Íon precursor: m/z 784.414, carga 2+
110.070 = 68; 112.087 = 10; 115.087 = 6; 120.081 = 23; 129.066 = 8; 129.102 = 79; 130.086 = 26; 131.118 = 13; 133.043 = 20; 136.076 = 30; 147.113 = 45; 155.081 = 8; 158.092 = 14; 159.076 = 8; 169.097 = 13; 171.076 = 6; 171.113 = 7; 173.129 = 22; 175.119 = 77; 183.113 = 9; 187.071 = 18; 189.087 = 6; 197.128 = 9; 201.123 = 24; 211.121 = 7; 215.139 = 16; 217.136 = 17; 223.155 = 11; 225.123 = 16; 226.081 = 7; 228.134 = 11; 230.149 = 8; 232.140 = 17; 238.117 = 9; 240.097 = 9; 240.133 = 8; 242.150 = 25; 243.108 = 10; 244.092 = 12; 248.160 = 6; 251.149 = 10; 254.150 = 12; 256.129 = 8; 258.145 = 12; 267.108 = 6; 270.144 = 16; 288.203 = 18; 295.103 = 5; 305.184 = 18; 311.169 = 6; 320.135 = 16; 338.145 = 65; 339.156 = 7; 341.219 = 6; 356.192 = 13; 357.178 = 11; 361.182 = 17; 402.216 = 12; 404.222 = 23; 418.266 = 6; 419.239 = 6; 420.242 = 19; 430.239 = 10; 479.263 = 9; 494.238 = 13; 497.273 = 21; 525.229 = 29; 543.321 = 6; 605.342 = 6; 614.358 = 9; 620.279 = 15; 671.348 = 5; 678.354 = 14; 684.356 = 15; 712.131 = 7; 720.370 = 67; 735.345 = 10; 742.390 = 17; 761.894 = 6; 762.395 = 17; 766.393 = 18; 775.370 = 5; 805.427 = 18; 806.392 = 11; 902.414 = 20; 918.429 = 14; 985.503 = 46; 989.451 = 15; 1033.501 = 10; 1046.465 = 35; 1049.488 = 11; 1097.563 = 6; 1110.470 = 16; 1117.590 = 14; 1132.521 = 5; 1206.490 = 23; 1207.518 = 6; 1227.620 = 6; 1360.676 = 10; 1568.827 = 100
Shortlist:
* AEHINQLSEQIGTK | 90%
Mods: none
Elemental formula: C66H110N20O24
Calculated mass: 1566.8002 Da
Explained intensity: 23%
Bonds covered: 8 of 13
From protein: RNA-binding protein Luc7-like 2 (G4VSN5)
Protein positions: 70-83
Neutral mass: 1566.813 Da
Residues the ladder does not order: A1-E2, N5-L7, S8-Q10
Matched peaks: 129.102 = y1-H2O | 110.070 = imm(H) | 338.145 = b3 | 147.113 = y1 | 130.086 = y1-NH3 | 305.184 = y3 | 762.395 = y7 | 320.135 = b3-H2O | 684.356 = y12++ | 1117.590 = y10 | 230.149 = y2-H2O | 418.266 = y4 | 248.160 = y2 | 1132.521 = b10-H2O

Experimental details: Material from Schistosoma mansoni was analysed. Recorded for this sample: material: male posterior third (back end); time: adult, 45 days after mouse infection; sex: male. The enzyme used for digestion was trypsin.